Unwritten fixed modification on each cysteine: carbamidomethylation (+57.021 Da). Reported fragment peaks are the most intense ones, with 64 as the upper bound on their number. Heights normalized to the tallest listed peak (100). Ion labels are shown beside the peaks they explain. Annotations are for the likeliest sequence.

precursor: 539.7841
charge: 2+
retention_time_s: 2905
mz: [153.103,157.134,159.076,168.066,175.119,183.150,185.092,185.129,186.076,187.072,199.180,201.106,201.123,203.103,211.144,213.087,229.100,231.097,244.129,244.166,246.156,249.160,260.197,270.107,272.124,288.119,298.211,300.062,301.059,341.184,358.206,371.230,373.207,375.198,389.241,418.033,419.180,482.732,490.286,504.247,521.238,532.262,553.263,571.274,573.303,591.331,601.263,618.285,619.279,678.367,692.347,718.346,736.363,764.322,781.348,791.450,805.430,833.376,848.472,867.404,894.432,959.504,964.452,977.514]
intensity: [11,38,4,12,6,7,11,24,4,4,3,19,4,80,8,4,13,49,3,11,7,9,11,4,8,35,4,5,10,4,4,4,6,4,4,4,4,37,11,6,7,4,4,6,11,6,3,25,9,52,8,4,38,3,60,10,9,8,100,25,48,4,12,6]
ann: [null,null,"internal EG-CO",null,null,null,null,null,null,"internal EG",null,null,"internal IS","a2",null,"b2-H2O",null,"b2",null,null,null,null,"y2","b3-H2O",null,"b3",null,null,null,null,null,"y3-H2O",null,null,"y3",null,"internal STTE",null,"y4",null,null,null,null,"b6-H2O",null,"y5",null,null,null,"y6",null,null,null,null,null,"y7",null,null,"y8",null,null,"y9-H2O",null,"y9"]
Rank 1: TEGISTTELK [0.99]
Molecular formula: C45H79N11O19; Monoisotopic mass: 1077.5554 Da; Matched intensity: 42%; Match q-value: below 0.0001; From protein: Glycerol-3-phosphate cytidyltransferase (tagD2, O67380); Taxon: Aquifex aeolicus; Neutral mass: 1077.554 Da; Residues whose order the peaks leave open: L9-K10

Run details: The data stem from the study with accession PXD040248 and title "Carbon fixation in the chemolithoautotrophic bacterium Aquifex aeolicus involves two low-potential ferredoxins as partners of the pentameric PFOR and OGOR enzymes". Origin (species): Aquifex aeolicus. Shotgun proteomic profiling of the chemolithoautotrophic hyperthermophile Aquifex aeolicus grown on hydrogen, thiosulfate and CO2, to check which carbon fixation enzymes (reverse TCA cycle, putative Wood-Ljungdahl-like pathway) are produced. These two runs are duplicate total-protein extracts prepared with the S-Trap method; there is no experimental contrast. The enzyme used for digestion was trypsin. These are HCD spectra acquired on Q Exactive.